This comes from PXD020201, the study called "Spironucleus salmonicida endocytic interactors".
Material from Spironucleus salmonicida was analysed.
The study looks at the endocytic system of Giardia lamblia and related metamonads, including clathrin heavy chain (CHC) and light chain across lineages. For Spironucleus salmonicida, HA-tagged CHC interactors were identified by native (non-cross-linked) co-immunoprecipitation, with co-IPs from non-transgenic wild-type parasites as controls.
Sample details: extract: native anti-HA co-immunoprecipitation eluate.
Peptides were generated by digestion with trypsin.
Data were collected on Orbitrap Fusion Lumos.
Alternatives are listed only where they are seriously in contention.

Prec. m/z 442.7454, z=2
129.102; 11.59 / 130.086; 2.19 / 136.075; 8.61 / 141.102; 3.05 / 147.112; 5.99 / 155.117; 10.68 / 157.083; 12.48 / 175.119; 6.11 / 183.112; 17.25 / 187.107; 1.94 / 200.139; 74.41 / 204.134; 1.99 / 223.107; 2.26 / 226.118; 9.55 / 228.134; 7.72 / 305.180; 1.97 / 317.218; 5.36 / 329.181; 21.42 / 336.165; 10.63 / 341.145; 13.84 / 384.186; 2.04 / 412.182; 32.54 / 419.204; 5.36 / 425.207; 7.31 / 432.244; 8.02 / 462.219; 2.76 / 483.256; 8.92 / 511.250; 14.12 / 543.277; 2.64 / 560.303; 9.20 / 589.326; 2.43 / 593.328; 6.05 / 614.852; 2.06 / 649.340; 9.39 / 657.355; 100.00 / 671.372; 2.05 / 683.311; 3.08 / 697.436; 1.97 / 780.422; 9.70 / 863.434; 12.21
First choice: NLPQDAVK (99%)
Modifications: none
Molecular formula: C38H65N11O13
Monoisotopic mass: 883.4763 Da
Precursor error: -0.1 ppm
Explained intensity: 68%
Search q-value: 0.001
Protein: Uncharacterized protein (SS50377_17256, V6LQR8)
Residues: 36-43
Taxon: Spironucleus salmonicida
Order taken from the database: N1-L2, A6-V7
Ions assigned: {"147.112": "y1", "317.218": "y3", "432.244": "y4", "560.303": "y5", "657.355": "y6", "329.181": "y6 2+", "228.134": "b2", "129.102": "y1-H2O", "130.086": "y1-NH3", "543.277": "y5-NH3", "200.139": "a2", "226.118": "internal PQ", "341.145": "internal PQD", "412.182": "internal PQDA", "511.250": "internal PQDAV"}